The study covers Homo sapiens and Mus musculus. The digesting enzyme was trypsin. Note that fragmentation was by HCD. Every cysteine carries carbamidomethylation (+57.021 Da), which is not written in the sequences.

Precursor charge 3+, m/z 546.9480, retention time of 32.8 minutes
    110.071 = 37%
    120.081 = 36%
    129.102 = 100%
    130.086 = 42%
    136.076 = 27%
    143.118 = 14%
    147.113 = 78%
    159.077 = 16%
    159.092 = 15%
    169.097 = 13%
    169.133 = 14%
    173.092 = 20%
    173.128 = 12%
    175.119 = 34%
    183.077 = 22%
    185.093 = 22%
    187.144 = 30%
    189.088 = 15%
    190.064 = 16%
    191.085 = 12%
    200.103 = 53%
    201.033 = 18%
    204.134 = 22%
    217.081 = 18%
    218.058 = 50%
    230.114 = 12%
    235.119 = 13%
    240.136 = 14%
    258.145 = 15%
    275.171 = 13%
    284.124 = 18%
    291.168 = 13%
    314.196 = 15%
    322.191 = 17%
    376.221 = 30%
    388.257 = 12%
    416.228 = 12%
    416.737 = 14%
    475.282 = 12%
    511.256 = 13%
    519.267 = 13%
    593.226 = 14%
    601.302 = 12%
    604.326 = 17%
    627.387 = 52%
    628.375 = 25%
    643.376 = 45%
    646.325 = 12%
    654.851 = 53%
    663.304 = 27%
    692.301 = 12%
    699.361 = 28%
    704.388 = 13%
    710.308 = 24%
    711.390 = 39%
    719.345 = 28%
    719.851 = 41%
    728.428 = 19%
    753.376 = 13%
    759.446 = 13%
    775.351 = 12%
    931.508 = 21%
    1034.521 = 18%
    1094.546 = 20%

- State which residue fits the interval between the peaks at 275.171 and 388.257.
  Observed difference: 113.086. Matching residue: leucine or isoleucine (L/I). Residue mass: 113.084.

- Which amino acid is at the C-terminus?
  The residue is lysine (K).

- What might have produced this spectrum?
  GCLTLYTGRGGDLQK
Chance of being right: 99%
Other possibilities: -

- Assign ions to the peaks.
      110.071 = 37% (unassigned)
    120.081 = 36% (unassigned)
    129.102 = 100% (y1-18)
    130.086 = 42% (y1-17)
    136.076 = 27% (Imm-Y)
    143.118 = 14% (unassigned)
    147.113 = 78% (y1)
    159.077 = 16% (unassigned)
    159.092 = 15% (unassigned)
    169.097 = 13% (unassigned)
    169.133 = 14% (unassigned)
    173.092 = 20% (unassigned)
    173.128 = 12% (unassigned)
    175.119 = 34% (unassigned)
    183.077 = 22% (unassigned)
    185.093 = 22% (unassigned)
    187.144 = 30% (unassigned)
    189.088 = 15% (unassigned)
    190.064 = 16% (a2)
    191.085 = 12% (unassigned)
    200.103 = 53% (unassigned)
    201.033 = 18% (unassigned)
    204.134 = 22% (unassigned)
    217.081 = 18% (unassigned)
    218.058 = 50% (b2)
    230.114 = 12% (unassigned)
    235.119 = 13% (unassigned)
    240.136 = 14% (unassigned)
    258.145 = 15% (y2-17)
    275.171 = 13% (y2)
    284.124 = 18% (unassigned)
    291.168 = 13% (unassigned)
    314.196 = 15% (unassigned)
    322.191 = 17% (unassigned)
    376.221 = 30% (unassigned)
    388.257 = 12% (y3)
    416.228 = 12% (unassigned)
    416.737 = 14% (unassigned)
    475.282 = 12% (unassigned)
    511.256 = 13% (unassigned)
    519.267 = 13% (unassigned)
    593.226 = 14% (unassigned)
    601.302 = 12% (unassigned)
    604.326 = 17% (y11^2)
    627.387 = 52% (unassigned)
    628.375 = 25% (unassigned)
    643.376 = 45% (unassigned)
    646.325 = 12% (y12-17^2)
    654.851 = 53% (y12^2)
    663.304 = 27% (unassigned)
    692.301 = 12% (unassigned)
    699.361 = 28% (unassigned)
    704.388 = 13% (unassigned)
    710.308 = 24% (unassigned)
    711.390 = 39% (y13^2)
    719.345 = 28% (unassigned)
    719.851 = 41% (unassigned)
    728.428 = 19% (unassigned)
    753.376 = 13% (unassigned)
    759.446 = 13% (unassigned)
    775.351 = 12% (unassigned)
    931.508 = 21% (y9)
    1034.521 = 18% (unassigned)
    1094.546 = 20% (y10)

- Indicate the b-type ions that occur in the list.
  b2.

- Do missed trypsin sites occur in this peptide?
  Yes; the enzyme missed 1, after R9.

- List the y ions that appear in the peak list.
  y1, y2, y3, y9, y10, y11, y12 and y13.